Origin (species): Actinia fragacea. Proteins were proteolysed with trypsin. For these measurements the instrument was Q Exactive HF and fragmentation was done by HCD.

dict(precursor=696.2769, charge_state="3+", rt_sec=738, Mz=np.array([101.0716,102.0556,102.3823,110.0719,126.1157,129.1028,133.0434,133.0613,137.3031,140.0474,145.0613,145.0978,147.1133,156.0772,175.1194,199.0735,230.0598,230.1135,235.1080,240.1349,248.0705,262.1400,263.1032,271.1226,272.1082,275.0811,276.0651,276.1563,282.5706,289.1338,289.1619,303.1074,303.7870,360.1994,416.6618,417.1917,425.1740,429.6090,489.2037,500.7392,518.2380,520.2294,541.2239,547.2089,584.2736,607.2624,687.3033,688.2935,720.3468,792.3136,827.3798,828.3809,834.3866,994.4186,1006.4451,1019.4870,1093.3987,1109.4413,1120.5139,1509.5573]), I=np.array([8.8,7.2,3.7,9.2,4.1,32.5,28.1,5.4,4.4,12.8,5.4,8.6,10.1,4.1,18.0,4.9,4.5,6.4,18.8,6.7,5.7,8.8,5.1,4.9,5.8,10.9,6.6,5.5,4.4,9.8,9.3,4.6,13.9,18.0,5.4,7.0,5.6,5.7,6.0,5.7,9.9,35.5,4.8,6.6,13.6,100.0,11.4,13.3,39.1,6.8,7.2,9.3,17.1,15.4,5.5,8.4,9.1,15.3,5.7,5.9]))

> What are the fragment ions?
ion	m/z
imm(Q)	101.0716
imm(E)	102.0556
a1	133.0434
y1	175.1194
int(SC(cam)-H2O)	230.0598
int(QT)	230.1135
int(SC(cam))	248.0705
b2-H2O	271.1226
b2-NH3	272.1082
int(C(cam)N)	275.0811
int(DC(cam))	276.0651
b2	289.1338
y2	289.1619
y3	360.1994
b7-NH3²⁺	416.6618
b3	417.1917
b7²⁺	425.1740
y8-NH3²⁺	489.2037
b4	518.2380
y4	520.2294
b9²⁺	547.2089
y5	607.2624
y6	720.3468
b6	792.3136
y7	834.3866
y8	994.4186
b9	1093.3987
y9	1109.4413

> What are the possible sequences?
C(cam)KQTC(cam)NGEDC(cam)NLSC(cam)ANR - very high

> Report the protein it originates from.
Keratin-associated protein 10-1-like (LOC116286649, A0A6P8H111, Actinia tenebrosa), residues 231 to 247.